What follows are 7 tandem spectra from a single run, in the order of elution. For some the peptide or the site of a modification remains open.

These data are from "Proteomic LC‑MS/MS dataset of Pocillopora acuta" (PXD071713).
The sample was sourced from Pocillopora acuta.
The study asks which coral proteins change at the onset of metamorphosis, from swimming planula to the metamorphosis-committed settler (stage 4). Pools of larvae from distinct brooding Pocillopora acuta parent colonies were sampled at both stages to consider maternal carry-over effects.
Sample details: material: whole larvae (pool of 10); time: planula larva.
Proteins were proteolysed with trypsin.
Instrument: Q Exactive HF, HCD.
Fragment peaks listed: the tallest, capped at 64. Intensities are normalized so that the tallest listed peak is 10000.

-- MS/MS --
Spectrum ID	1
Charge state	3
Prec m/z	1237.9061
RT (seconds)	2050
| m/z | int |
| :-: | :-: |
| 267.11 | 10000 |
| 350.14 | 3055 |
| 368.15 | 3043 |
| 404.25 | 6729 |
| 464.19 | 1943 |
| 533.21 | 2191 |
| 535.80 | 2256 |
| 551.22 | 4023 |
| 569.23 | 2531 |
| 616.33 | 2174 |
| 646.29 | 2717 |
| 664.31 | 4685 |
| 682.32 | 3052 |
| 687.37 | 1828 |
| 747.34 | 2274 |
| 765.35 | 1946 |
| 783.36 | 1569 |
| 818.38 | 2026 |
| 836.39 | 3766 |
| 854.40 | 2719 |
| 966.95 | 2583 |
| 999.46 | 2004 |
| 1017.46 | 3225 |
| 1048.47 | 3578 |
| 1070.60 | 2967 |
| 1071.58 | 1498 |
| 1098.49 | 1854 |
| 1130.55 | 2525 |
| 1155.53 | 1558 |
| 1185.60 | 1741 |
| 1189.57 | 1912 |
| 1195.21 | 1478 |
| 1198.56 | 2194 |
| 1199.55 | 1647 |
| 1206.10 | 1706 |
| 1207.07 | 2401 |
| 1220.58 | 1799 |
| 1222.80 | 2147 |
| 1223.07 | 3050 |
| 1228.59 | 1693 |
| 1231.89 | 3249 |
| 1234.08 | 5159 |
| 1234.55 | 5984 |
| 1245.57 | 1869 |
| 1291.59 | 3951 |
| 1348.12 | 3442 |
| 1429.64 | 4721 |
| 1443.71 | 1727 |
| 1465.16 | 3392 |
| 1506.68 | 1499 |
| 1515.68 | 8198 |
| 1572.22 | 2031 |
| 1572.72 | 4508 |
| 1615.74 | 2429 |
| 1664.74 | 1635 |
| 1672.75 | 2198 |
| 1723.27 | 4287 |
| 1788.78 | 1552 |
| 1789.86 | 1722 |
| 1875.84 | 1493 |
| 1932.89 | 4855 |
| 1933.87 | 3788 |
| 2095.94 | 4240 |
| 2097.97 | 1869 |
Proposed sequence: no peptide assigned

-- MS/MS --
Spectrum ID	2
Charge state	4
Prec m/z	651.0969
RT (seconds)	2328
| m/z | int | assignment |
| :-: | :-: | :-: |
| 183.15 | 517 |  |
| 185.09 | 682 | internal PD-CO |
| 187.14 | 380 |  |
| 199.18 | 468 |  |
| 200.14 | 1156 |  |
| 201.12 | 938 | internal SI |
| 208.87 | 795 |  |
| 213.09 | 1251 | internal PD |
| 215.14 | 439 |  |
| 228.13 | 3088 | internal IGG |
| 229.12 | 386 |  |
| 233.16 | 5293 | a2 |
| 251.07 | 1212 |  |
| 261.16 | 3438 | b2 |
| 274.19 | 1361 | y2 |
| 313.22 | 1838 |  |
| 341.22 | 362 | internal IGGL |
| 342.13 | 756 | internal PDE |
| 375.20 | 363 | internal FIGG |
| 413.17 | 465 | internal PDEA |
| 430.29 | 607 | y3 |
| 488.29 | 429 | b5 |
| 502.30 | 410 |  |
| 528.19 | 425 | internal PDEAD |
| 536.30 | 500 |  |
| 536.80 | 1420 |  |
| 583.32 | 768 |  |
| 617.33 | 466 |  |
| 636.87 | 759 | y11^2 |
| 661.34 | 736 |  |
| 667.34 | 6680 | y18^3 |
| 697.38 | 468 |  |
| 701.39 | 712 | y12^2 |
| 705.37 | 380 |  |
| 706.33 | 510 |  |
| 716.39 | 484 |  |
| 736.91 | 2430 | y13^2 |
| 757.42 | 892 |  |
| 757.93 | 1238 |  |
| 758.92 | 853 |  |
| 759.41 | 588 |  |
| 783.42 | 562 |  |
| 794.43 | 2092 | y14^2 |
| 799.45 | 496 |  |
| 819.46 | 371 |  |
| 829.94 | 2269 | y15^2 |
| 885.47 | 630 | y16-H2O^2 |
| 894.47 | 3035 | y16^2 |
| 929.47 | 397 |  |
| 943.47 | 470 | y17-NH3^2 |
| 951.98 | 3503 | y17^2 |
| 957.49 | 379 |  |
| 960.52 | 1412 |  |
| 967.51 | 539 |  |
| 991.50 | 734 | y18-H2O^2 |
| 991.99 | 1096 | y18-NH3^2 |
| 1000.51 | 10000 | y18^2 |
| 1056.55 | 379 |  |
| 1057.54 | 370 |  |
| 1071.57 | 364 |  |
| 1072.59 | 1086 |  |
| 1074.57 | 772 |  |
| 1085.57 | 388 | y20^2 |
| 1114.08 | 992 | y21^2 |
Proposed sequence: IFIGGLPDEADAESIKQSLADRVR at M+1, 99%

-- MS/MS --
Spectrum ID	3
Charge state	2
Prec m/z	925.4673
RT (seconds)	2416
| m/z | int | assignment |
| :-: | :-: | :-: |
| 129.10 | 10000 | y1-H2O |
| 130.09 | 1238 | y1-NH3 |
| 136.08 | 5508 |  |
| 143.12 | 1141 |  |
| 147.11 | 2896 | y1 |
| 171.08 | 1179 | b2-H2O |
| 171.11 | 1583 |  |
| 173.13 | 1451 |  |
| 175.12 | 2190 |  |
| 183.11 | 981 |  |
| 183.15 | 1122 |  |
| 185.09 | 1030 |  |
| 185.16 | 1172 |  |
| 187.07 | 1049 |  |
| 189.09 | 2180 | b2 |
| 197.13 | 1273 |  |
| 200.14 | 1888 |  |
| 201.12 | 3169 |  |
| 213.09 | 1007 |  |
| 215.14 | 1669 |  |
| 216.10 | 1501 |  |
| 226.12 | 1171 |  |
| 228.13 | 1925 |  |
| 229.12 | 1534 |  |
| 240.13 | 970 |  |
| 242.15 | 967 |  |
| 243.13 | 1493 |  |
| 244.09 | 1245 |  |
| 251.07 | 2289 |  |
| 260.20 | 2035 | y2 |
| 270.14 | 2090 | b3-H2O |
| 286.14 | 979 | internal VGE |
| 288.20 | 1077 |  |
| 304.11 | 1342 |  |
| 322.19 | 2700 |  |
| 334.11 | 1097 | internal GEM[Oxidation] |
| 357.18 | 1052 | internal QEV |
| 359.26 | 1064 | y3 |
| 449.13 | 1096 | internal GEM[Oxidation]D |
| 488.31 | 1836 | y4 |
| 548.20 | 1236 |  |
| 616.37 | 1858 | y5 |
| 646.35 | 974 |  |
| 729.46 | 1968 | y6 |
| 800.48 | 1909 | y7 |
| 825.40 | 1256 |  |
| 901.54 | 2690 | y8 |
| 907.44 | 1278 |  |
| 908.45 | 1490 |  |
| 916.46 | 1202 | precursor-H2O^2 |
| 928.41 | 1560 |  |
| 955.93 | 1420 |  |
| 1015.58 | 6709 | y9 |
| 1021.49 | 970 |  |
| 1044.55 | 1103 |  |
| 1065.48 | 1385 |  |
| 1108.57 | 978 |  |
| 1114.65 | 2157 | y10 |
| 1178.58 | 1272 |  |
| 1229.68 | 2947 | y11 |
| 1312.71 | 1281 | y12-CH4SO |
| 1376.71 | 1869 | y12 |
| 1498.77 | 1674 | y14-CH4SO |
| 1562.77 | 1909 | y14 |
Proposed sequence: TSVGEM[Oxidation]DVNTALQEVLK, 99%

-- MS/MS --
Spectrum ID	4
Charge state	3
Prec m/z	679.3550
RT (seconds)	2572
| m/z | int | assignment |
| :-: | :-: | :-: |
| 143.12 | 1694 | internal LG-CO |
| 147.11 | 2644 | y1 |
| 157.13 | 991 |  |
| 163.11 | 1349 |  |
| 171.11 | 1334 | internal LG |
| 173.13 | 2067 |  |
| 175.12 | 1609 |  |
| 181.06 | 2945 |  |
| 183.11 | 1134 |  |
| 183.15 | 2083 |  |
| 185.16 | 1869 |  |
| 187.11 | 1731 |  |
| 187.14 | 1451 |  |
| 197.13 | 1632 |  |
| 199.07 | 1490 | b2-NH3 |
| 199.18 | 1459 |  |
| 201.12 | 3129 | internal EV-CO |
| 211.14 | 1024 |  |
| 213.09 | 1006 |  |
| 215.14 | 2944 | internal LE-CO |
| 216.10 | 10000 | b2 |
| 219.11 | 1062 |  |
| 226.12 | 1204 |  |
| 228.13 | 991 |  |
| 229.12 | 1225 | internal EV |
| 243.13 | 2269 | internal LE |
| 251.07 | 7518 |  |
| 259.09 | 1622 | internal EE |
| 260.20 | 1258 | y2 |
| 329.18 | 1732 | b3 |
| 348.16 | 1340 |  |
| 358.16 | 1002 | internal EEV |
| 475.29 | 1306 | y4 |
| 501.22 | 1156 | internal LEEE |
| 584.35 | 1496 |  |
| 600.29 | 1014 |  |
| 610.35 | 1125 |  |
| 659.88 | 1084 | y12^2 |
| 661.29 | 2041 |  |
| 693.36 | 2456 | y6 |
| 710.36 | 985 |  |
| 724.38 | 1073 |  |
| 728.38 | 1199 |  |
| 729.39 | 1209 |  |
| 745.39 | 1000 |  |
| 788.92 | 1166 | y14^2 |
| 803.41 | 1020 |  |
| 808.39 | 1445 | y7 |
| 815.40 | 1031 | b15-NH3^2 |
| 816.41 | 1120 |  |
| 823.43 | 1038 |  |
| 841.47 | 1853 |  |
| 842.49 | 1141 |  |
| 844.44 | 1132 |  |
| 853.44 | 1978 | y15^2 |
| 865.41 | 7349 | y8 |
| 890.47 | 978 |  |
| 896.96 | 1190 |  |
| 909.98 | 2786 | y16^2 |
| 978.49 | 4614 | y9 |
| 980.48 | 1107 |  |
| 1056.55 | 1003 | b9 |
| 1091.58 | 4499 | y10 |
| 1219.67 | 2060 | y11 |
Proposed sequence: SQLEEEVKLLGDSMSQLK at M+2, 99%

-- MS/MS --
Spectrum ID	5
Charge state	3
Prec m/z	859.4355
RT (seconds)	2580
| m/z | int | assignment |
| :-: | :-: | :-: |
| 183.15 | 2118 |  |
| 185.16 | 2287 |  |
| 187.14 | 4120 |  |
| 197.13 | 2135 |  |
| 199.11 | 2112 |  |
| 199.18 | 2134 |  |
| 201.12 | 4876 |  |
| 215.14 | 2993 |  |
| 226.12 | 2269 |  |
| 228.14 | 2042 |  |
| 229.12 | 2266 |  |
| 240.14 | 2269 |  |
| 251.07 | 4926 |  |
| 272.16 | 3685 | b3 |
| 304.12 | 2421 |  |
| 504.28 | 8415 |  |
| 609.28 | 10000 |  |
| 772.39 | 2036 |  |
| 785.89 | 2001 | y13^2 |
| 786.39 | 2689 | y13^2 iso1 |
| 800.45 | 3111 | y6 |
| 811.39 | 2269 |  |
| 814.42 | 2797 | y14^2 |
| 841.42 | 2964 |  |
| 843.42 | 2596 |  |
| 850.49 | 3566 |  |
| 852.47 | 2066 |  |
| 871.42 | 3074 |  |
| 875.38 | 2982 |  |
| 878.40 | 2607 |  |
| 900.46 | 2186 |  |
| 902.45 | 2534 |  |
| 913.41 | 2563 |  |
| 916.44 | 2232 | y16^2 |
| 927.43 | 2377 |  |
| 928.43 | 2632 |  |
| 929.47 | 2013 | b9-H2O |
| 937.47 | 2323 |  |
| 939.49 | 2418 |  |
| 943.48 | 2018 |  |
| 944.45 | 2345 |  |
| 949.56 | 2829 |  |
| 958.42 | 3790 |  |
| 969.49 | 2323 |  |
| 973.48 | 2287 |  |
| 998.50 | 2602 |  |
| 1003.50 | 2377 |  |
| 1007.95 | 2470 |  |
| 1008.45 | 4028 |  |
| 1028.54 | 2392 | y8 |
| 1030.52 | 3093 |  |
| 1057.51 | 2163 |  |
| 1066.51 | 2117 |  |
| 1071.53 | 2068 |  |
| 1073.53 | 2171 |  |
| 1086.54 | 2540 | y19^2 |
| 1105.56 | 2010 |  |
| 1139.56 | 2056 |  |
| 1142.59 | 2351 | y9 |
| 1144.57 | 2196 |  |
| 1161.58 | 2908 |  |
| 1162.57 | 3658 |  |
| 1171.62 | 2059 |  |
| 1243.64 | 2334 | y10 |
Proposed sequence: TGIMLLNM[Oxidation]GGPETTNEVHDFLLR at M+2, 85%

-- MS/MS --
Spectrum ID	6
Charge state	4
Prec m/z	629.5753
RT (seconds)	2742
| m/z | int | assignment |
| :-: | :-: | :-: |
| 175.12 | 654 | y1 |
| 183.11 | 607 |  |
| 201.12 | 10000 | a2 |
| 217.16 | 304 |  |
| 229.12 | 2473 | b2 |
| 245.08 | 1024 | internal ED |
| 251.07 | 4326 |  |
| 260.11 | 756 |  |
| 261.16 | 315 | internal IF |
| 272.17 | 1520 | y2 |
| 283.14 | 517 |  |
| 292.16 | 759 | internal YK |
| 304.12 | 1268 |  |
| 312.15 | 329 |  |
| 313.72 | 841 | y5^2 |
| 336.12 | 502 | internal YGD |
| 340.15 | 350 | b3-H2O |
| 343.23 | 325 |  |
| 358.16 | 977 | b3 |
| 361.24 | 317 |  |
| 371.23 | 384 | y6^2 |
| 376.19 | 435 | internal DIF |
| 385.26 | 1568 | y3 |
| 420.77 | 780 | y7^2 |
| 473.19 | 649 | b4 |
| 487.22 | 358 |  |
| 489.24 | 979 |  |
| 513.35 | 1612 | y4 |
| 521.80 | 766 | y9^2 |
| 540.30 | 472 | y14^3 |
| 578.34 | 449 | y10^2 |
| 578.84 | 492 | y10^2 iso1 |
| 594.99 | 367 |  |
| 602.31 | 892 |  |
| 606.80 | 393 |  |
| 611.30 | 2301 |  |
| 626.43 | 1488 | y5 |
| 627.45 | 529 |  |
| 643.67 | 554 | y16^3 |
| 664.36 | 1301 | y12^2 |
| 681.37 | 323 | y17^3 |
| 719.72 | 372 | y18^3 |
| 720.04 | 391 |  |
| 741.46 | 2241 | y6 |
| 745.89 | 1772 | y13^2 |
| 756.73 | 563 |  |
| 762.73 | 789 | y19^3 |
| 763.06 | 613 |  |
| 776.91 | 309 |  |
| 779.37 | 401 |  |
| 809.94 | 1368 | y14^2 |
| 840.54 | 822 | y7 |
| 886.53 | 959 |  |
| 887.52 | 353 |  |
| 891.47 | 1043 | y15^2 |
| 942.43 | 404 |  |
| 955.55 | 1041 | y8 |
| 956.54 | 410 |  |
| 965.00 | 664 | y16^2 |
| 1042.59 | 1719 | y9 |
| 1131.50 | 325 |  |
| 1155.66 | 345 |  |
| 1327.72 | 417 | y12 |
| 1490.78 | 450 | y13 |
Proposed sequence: DLEDIFYKYGDISDVDLKIPR at M+1, 99%

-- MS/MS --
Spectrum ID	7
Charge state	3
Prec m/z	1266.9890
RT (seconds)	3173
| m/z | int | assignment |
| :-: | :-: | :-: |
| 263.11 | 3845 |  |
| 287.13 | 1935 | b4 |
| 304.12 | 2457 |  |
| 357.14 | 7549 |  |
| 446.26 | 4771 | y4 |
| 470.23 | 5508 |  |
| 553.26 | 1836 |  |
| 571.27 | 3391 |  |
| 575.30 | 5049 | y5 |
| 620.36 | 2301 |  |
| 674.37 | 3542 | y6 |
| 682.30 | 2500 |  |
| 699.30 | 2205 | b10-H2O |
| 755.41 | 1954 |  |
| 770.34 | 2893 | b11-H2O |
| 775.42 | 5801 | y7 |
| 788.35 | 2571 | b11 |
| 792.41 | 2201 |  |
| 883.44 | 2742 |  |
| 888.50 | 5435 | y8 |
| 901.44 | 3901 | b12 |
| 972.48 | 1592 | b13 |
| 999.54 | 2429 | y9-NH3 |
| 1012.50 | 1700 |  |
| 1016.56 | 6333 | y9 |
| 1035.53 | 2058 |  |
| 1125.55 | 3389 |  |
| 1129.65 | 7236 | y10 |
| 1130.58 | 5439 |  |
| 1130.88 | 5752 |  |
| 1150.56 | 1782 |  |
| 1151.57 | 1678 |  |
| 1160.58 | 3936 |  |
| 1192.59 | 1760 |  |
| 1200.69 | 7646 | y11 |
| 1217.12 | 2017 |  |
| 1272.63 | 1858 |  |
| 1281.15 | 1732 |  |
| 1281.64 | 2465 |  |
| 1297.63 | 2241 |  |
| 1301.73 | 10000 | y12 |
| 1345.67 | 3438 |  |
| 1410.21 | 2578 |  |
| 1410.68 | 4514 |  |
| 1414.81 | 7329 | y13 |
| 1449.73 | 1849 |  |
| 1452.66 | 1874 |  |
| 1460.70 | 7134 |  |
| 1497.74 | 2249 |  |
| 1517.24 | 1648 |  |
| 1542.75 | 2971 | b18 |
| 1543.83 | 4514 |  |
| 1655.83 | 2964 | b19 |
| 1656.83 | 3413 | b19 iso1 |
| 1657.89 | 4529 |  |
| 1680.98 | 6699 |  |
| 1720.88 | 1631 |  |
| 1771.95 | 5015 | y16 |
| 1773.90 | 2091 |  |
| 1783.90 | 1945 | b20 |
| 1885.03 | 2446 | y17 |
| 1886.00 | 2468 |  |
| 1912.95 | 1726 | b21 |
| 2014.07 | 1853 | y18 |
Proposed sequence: TGGAAGGSSAAIAQKDAQIQELNNELTALQLTVEGLEK at M+2, 95%